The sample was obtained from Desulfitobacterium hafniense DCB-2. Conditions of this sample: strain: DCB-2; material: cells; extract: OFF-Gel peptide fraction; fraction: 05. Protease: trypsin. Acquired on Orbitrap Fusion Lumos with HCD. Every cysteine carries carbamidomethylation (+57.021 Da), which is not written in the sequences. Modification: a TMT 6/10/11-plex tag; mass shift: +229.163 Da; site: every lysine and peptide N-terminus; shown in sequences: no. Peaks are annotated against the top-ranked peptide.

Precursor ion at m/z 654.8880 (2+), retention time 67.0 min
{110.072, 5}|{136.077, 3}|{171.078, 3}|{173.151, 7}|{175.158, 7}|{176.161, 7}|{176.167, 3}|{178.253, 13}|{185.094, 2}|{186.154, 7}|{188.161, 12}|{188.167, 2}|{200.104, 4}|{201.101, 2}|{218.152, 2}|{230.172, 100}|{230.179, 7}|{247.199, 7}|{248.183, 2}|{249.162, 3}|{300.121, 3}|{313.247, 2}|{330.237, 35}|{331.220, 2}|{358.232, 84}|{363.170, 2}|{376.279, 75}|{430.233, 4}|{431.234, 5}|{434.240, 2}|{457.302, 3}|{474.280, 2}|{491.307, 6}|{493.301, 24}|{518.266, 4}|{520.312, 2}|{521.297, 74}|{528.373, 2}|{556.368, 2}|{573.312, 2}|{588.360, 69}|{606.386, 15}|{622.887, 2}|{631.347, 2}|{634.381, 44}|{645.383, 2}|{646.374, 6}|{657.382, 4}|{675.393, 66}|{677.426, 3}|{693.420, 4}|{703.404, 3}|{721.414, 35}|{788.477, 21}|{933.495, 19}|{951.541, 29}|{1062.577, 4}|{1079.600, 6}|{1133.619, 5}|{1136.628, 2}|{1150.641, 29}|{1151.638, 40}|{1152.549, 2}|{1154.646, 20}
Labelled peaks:
mz,ion
136.077,imm Y
185.094,internal-SP
230.172,intact tag
300.121,internal-SPD
330.237,a1
358.232,b1
376.279,y1
474.280,y2-NH3
491.307,y2
493.301,a2
521.297,b2
588.360,y3
606.386,a3
634.381,b3
646.374,prec-NH3++
657.382,y4-H2O
675.393,y4
693.420,a4
703.404,b4-H2O
721.414,b4
788.477,y5
933.495,b6
951.541,y6
Candidates, best first:
1. QYISPDK (0.99)
Modifications: only the fixed ones
Calculated monoisotopic mass: 1307.7491 Da
Precursor error: +9.4 ppm
Explained intensity: 75%
Cleavages seen: 6 of 6
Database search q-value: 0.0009
Protein: Haloacid dehalogenase domain protein hydrolase (Dhaf_3082, B8G044)
Protein's organism: Desulfitobacterium hafniense